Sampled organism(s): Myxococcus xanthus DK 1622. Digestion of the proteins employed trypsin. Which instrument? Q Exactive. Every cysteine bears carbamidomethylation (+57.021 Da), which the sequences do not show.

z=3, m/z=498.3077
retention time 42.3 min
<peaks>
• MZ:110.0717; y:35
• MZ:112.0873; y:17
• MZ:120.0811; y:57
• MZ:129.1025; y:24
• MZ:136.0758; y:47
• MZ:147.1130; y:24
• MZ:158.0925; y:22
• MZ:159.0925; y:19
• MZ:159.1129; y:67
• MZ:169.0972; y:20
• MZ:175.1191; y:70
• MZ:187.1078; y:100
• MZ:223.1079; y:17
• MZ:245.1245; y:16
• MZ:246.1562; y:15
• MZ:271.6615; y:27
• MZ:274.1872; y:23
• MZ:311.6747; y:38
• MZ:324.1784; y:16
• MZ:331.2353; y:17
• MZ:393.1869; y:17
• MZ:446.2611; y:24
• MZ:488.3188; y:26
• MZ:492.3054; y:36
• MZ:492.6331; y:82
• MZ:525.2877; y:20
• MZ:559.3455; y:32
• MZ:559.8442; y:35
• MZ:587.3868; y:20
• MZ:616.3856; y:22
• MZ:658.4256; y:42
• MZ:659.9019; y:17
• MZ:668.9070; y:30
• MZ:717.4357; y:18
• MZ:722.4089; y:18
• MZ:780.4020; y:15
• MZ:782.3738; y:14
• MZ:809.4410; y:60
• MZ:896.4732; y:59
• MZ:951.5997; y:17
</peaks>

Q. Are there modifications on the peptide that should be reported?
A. No modifications to list.

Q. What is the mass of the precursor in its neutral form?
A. Subtract 1.00728 from the m/z and multiply the result by 3: 1491.901 Da.

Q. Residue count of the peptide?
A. 13 residues.

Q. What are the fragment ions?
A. 175.12 -> y1 +R, 488.32 -> y4 +LLS, 587.39 -> y5 +V, 658.43 -> y6 +A, 951.60 -> y9 +PPV, 668.91 -> y12 2+ +TQR, 271.66 -> b4 2+, 559.84 -> b10 2+, 616.39 -> b11 2+ +L, 659.90 -> b12 2+ +S, 158.09 -> y1-NH3, 245.12 -> y2-NH3, 525.29 -> b4-NH3, 311.67 -> b5-NH3 2+, 492.31 -> parent-H2O 3+, 492.63 -> parent-NH3 3+, 112.09 -> immonium R-NH3

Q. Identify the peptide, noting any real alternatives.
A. RTQRPPVAVLLSR
Chance of being right: 0.99
Other contenders: -
Likely also present: VSSYIDLAK [z=2] - 147.11 -> y1, 187.11 -> b2, 331.24 -> y3, 446.26 -> y4, 559.35 -> y5, 722.41 -> y6, 809.44 -> y7, 896.47 -> y8